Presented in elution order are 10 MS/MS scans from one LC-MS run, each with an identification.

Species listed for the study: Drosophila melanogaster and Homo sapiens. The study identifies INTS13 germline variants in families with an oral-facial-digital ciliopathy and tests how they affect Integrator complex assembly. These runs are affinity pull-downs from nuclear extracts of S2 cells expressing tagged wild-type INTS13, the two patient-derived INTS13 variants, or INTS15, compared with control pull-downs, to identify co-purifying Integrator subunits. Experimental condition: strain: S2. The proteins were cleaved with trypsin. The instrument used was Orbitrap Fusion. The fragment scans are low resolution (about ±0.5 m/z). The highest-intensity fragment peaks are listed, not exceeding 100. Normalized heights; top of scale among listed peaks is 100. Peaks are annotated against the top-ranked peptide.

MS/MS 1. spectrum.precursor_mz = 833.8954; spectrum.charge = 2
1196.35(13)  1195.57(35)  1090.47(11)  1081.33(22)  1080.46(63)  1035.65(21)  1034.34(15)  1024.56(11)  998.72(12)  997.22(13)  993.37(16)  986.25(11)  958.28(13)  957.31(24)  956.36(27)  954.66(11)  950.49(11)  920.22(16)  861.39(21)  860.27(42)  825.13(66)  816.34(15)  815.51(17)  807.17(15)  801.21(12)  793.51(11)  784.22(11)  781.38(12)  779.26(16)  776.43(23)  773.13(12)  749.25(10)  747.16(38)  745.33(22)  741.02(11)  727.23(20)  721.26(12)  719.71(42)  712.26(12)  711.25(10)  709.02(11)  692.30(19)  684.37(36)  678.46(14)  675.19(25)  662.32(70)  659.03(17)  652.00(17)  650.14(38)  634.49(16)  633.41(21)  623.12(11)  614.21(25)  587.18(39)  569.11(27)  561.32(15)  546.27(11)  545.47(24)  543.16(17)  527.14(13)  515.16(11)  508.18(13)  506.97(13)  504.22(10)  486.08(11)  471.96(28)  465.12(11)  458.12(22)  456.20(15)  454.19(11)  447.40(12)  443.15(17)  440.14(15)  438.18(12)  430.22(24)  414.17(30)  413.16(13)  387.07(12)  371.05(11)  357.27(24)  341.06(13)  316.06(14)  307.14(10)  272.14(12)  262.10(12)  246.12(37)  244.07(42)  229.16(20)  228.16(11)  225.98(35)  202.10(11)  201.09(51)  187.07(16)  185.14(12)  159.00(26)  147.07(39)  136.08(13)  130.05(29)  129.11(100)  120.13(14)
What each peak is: y1-H2O at 129.11; Imm-Y at 136.08; y1 at 147.07; a2 at 201.09; y2-H2O at 228.16; b2 or y2-NH3 at 229.16; y2 at 246.12; a3 at 316.06; b4-H2O at 454.19; y4 at 504.22; b5-H2O at 569.11; b5 at 587.18; y5 at 633.41; y11++ at 662.32; y12++ at 719.71; y6 at 747.16; y13++ at 776.43; b7 at 807.17; precursor-H2O++ at 825.13; y7 at 860.27; y7 isotope at 861.39; b9 at 1034.34; y9 at 1080.46; y9 isotope at 1081.33; y10 at 1195.57
Match: DLDKDGYLNEEEVK
Match probability: 99%
Alternative assignments: nothing close

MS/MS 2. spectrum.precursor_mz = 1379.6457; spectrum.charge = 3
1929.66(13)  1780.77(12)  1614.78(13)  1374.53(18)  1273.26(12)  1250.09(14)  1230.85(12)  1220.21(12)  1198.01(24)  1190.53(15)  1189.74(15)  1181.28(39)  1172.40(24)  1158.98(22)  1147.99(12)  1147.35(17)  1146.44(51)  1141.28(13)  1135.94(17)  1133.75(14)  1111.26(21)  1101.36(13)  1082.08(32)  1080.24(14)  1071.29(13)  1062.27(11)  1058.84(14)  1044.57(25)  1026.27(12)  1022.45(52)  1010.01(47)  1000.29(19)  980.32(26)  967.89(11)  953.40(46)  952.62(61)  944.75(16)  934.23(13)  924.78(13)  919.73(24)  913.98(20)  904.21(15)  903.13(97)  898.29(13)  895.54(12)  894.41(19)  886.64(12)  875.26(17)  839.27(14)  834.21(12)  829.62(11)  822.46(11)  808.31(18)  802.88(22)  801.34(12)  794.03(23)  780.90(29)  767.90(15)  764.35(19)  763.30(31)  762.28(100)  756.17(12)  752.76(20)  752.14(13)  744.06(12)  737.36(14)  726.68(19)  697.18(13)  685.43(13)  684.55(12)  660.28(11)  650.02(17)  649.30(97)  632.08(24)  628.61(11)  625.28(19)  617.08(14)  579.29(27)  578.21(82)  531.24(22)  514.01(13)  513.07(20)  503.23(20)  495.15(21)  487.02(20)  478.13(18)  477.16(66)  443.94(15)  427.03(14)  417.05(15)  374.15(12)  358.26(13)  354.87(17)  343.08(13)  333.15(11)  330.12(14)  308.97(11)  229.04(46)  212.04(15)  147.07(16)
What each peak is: y1 at 147.07; b2-NH3 at 212.04; b2 at 229.04; b6++ at 330.12; y3 at 333.15; b3 at 343.08; y5 at 477.16; y5 isotope at 478.13; b5-H2O at 513.07; b5 at 531.24; y6 at 578.21; y6 isotope at 579.29; y7 at 649.30; b7 at 756.17; y8 at 762.28; y8 isotope at 763.30; b15++ at 802.88; b17++ at 903.13; b18++ at 952.62; b9 at 980.32; y10 at 1022.45; b21++ at 1146.44; b22++ at 1189.74; b32++ at 1780.77
Match: NNNTSKPSHTVDAHTAEVNC[+57.0215]LSFNPYSEFILATGSADK
Match probability: 99%
Alternative assignments: nothing close

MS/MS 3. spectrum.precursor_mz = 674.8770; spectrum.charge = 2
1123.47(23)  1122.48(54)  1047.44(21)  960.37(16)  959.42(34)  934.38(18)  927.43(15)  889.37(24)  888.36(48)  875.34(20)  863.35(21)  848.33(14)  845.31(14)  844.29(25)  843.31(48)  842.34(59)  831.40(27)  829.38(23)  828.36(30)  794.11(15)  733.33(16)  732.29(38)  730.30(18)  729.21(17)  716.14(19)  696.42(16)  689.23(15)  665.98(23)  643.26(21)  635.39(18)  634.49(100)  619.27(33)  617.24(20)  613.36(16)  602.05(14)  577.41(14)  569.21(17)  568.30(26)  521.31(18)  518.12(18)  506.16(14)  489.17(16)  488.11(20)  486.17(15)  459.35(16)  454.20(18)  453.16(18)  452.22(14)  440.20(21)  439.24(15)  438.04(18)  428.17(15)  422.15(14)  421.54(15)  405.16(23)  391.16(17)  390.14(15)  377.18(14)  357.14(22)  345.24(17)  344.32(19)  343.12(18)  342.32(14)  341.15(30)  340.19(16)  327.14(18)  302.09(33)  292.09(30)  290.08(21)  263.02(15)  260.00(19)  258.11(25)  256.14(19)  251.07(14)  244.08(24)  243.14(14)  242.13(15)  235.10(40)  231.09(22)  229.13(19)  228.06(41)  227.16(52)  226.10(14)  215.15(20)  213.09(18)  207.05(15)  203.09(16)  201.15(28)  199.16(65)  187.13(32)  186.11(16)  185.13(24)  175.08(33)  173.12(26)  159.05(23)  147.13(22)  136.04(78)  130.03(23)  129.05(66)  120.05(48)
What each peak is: Imm-Y at 136.04; y1 at 175.08; a2 at 199.16; b2 at 227.16; y2 at 290.08; b3 at 390.14; y3 at 405.16; y4-H2O at 488.11; y4 at 506.16; b5 at 518.12; b6 at 617.24; y5 at 619.27; precursor-H2O++ at 665.98; b7 at 730.30; y6 at 732.29; y6 isotope at 733.33; y7 at 831.40; y8 at 888.36; y8 isotope at 889.37; y9 at 959.42; y9 isotope at 960.37; y10 at 1122.48; y10 isotope at 1123.47
Match: LIYAGVILTDDR
Match probability: 99%
Alternative assignments: nothing close

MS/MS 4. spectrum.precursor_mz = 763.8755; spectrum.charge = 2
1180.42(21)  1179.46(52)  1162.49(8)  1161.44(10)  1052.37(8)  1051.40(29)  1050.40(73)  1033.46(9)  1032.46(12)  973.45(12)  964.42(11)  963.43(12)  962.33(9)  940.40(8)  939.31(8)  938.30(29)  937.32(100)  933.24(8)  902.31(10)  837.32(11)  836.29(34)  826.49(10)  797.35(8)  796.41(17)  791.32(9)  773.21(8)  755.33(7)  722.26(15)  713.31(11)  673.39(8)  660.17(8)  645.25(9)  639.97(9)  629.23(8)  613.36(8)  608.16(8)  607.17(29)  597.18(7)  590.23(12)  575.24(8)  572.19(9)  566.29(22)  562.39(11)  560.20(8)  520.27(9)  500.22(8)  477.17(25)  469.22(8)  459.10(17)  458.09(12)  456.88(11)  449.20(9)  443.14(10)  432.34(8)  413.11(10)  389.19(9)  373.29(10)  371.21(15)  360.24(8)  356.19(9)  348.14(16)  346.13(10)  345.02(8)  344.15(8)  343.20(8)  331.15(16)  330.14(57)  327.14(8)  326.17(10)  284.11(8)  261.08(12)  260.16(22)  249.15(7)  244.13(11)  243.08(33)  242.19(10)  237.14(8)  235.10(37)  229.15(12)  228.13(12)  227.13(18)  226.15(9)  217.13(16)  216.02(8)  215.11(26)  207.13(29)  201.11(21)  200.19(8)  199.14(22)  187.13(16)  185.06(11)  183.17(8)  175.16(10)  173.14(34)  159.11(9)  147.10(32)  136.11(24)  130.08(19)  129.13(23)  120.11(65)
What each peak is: y1 at 147.10; a2 at 207.13; b2 at 235.10; y2-NH3 at 243.08; y2 at 260.16; b3-H2O at 330.14; b3 at 348.14; y3 at 389.19; a4 at 449.20; b4-H2O at 459.10; y8++ at 469.22; b4 at 477.17; y4 at 520.27; b5-H2O at 572.19; b5 at 590.23; y5 at 607.17; y5 isotope at 608.16; b6-H2O at 673.39; y6 at 722.26; y7 at 836.29; y7 isotope at 837.32; b8-H2O at 902.31; y8 at 937.32; y8 isotope at 938.30; y9-H2O at 1032.46; y9-H2O isotope at 1033.46; y9 at 1050.40; y9 isotope at 1051.40; y10-H2O at 1161.44; y10 at 1179.46; y10 isotope at 1180.42
Match: FSIELTNDSMEIK
Match probability: 99%
Alternative assignments: nothing close

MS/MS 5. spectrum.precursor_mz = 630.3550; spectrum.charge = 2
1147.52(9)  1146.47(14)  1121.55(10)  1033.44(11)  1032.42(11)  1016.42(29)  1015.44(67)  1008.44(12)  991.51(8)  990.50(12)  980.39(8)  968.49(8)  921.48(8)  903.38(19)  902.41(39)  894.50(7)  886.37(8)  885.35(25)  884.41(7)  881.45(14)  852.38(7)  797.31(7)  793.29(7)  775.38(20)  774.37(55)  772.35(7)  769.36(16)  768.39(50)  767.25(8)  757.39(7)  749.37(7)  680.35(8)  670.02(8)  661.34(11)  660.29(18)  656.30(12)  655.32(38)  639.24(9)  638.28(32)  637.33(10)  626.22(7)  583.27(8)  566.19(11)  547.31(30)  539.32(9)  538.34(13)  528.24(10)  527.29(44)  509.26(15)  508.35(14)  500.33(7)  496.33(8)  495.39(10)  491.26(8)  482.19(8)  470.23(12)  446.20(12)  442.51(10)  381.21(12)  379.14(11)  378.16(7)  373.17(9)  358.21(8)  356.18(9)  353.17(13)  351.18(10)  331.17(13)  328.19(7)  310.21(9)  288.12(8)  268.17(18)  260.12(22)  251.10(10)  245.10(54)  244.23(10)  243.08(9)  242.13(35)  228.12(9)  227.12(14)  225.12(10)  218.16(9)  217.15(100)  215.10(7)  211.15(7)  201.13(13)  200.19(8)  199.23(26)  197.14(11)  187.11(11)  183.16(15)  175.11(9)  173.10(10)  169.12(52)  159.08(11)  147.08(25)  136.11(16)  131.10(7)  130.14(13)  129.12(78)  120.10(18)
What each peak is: y1-H2O at 129.12; y1 at 147.08; a2 at 217.15; b2-H2O at 227.12; y2-H2O at 242.13; b2 at 245.10; y2 at 260.12; y3 at 331.17; b3 at 358.21; y4 at 446.20; y9++ at 508.35; y5 at 547.31; b5-NH3 at 583.27; y6 at 660.29; y7-NH3 at 757.39; y7 at 774.37; y7 isotope at 775.38; b7-NH3 at 797.31; y8-H2O at 884.41; y8 at 902.41; y8 isotope at 903.38; y9 at 1015.44; y9 isotope at 1016.42; y10 at 1146.47; y10 isotope at 1147.52
Match: IMLQNLTDALK
Match probability: 99%
Alternative assignments: nothing close

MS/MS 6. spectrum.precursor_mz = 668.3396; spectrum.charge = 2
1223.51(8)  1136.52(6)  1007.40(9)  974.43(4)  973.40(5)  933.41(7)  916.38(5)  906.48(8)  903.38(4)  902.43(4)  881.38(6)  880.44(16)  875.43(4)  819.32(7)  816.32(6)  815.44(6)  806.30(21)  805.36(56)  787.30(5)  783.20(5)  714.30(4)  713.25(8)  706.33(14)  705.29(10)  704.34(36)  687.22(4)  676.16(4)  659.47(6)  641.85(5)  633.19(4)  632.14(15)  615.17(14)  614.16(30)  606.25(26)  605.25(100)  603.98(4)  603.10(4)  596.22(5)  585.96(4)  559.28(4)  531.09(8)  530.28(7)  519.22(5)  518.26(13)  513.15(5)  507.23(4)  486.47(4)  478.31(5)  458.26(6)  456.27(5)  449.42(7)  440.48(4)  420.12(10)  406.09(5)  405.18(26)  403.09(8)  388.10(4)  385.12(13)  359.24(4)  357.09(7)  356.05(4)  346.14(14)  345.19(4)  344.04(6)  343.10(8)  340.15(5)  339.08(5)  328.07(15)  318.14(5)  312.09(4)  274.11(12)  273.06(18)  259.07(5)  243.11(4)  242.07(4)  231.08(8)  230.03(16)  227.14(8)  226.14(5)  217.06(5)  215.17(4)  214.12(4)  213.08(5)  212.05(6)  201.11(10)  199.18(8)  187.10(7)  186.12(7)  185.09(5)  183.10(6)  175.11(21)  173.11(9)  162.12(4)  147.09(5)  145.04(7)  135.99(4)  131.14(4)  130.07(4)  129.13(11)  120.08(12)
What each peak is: Imm-F at 120.08; y1 at 175.11; b2-NH3 at 242.07; b2 at 259.07; y2 at 274.11; a3 at 318.14; b3-H2O at 328.07; b3 at 346.14; b4-H2O at 385.12; y3-NH3 at 388.10; b4 at 403.09; y3 at 405.18; y3 isotope at 406.09; b5-H2O at 513.15; y4 at 518.26; y4 isotope at 519.22; b5 at 531.09; y5 at 605.25; y5 isotope at 606.25; b6-H2O at 614.16; b6 at 632.14; b6 isotope at 633.19; y6 at 704.34; y6 isotope at 705.29; b7-H2O at 713.25; y7-H2O at 787.30; y7 at 805.36; y7 isotope at 806.30; a9 at 903.38; y8-NH3 at 916.38; y8 at 933.41; y9-NH3 at 973.40
Match: [-17.0265]-QFSGQTVSIMVR
Match probability: 99%
Alternative assignments: nothing close

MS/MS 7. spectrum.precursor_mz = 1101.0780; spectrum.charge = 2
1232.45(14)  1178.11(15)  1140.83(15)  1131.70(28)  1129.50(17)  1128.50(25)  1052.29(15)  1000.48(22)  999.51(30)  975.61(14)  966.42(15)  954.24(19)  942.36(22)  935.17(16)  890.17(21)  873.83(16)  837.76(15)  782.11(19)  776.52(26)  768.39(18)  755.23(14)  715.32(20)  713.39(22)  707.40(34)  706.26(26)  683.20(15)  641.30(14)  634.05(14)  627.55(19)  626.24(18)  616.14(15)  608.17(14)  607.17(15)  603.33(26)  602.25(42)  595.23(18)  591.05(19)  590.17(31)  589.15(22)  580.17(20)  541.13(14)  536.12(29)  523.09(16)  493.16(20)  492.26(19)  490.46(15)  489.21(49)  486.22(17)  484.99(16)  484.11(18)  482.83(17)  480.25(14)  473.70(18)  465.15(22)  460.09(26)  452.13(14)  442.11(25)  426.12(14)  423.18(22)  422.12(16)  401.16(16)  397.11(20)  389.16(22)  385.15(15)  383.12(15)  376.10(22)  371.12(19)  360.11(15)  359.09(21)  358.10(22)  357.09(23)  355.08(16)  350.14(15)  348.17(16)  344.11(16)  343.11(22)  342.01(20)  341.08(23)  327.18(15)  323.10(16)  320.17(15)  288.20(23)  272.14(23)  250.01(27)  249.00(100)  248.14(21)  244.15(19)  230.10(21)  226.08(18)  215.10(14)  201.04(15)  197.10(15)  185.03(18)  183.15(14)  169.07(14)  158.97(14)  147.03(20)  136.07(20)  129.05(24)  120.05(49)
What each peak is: Imm-F at 120.05; y1-H2O at 129.05; y1 at 147.03; b2 at 158.97; y2-H2O at 230.10; y2 at 248.14; y3 at 376.10; b4-H2O at 389.16; y4 at 489.21; b5-H2O at 536.12; y5 at 602.25; b6-H2O at 607.17; y6 or y13++ at 715.32; y8 at 942.36; y9 at 999.51; y9 isotope at 1000.48; y10 at 1128.50; y10 isotope at 1129.50
Match: ASFTFAFDSVEGNLLLIQTK
Match probability: 99%
Alternative assignments: nothing close

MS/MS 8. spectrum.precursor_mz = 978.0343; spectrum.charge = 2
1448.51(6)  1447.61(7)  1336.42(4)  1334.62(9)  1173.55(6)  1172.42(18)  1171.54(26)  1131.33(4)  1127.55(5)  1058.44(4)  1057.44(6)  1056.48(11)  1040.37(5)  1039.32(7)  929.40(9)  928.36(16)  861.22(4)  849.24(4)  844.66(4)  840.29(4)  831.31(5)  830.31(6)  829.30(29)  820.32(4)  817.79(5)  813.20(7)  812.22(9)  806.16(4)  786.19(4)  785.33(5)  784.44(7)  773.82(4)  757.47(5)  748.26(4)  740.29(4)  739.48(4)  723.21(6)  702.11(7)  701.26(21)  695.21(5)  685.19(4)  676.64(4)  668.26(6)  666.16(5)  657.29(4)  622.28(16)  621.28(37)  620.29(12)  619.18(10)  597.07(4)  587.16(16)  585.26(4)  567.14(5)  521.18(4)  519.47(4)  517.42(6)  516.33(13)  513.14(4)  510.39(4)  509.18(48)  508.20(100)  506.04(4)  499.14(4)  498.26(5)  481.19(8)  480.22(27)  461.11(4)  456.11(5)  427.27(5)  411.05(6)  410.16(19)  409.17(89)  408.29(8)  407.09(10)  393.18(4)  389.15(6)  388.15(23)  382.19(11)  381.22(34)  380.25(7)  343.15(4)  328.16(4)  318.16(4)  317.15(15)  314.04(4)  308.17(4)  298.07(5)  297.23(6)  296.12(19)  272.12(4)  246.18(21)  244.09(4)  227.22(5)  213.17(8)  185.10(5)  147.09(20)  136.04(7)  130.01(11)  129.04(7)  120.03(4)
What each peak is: y1-H2O at 129.04; y1-NH3 at 130.01; Imm-Y at 136.04; y1 at 147.09; y2 at 246.18; b3 at 296.12; y3 at 317.15; a4 at 381.22; y4 at 388.15; y4 isotope at 389.15; b4 at 409.17; b4 isotope at 410.16; a5 at 480.22; y5-H2O at 498.26; b5 at 508.20; y5 at 516.33; y6 at 587.16; b6 at 621.28; b6 isotope at 622.28; y7 at 701.26; y7 isotope at 702.11; y14++ at 773.82; b7 at 784.44; y8 at 829.30; y8 isotope at 830.31; y9 at 928.36; y9 isotope at 929.40; y10 at 1056.48; y10 isotope at 1057.44; y11 at 1171.54; y11 isotope at 1172.42; y12 at 1334.62; y13 at 1447.61; y13 isotope at 1448.51
Match: [-17.0265]-QLALVLYDQVQNAQAAVK
Match probability: 99%
Alternative assignments: nothing close

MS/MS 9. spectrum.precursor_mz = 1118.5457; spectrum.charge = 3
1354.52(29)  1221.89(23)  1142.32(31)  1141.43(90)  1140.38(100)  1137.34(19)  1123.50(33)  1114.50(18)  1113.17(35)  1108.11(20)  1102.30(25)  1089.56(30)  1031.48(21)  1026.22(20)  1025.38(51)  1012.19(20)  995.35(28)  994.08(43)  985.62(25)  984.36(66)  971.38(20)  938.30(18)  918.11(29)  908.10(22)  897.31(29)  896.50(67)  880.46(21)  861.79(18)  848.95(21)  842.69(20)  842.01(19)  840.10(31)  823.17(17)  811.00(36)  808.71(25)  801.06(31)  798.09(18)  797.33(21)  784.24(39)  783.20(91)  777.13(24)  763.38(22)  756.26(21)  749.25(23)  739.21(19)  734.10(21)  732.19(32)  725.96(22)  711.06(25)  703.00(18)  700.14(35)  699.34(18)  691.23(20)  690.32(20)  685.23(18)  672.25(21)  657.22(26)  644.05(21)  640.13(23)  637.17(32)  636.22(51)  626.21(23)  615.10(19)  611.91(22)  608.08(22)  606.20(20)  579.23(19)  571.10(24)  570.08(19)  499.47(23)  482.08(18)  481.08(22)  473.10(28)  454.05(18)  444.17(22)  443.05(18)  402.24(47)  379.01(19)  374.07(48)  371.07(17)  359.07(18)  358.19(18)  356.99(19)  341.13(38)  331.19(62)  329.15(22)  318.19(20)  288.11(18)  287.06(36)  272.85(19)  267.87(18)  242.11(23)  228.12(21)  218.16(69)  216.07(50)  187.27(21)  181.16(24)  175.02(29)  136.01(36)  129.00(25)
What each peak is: y1-H2O at 129.00; Imm-Y at 136.01; b2 at 216.07; y2 at 218.16; b3 at 287.06; y3 at 331.19; b4-NH3 at 356.99; b4 at 374.07; y4 at 402.24; b5-H2O at 443.05; b5-NH3 at 444.17; y5 at 473.10; y6 at 636.22; b7 at 711.06; y7 at 783.20; y7 isotope at 784.24; b16++ at 808.71; b8-NH3 at 823.17; b8 at 840.10; y8 at 896.50; y8 isotope at 897.31; b10-NH3 at 995.35; y9 at 1025.38; y9 isotope at 1026.22; y10 at 1140.38; y10 isotope at 1141.43
Match: TNASSSYETATDTSLSGTLLNVDELFYAAIAK
Match probability: 99%
Alternative assignments: nothing close

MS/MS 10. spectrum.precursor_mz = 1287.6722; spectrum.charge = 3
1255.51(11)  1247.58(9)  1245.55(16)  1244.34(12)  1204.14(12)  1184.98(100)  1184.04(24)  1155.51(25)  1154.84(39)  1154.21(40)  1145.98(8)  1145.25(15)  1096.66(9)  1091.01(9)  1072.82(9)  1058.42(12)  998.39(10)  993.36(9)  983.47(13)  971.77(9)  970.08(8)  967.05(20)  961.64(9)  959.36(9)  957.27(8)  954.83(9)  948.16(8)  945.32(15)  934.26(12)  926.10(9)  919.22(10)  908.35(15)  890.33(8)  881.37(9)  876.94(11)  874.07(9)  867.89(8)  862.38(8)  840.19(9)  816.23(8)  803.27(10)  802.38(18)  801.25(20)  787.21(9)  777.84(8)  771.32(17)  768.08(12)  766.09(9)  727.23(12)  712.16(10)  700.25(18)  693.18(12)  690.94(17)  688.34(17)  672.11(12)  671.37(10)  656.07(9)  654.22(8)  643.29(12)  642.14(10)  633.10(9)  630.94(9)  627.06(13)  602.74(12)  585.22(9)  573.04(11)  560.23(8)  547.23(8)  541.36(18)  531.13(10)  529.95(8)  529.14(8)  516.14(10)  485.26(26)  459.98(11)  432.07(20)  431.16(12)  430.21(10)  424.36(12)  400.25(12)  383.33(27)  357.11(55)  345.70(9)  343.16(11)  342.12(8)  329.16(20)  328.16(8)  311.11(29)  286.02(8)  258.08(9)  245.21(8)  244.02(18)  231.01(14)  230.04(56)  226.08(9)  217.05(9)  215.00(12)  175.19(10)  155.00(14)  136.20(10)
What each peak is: b2 at 311.11; y3 at 357.11; y4 at 485.26; b6 at 693.18; b15++ at 777.84; b7 at 840.19; y8 at 983.47; y9 at 1096.66; y20++ at 1154.21
Match: YM[+15.9949]PGVEFLGATDSAVPC[+57.0215]AMLLNLAQVLQEQLKPLK
Match probability: 90%
Alternative assignments: nothing close